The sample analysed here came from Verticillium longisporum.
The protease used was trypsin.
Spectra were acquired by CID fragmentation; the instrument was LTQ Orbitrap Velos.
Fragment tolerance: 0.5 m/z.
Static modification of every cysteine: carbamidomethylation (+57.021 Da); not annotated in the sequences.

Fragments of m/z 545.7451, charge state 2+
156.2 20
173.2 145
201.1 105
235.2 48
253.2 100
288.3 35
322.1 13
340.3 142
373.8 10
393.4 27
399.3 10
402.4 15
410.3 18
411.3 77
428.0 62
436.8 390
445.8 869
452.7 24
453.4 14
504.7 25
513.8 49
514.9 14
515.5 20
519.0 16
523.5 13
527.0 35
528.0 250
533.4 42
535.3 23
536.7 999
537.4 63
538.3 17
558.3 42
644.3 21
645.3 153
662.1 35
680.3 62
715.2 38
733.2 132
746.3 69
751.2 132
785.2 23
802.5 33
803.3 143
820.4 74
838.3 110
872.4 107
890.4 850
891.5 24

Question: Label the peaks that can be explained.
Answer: 156.2 = y1 | 173.2 = a2 | 201.1 = b2 | 235.2 = y2-H2O | 253.2 = y2 | 288.3 = b3 | 340.3 = y3 | 411.3 = y4 | 436.8 = y9-H2O^2 | 445.8 = y9^2 | 533.4 = b6 | 536.7 = parent-H2O^2 | 558.3 = y5 | 645.3 = y6 | 680.3 = b7 | 733.2 = b8-H2O | 746.3 = y7 | 751.2 = b8 | 803.3 = y8 | 820.4 = b9-H2O | 838.3 = b9 | 872.4 = y9-H2O | 890.4 = y9 | 891.5 = y9+i

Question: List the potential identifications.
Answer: SISGTSM(ox)ASPH (confident)

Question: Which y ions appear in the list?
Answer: y1, y2, y3, y4, y5, y6, y7, y8 and y9.

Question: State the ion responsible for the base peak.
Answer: You are looking at parent-H2O^2 at m/z 536.7, which corresponds to the whole peptide after loss of water.

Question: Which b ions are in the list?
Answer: b2, b3, b6, b7, b8 and b9.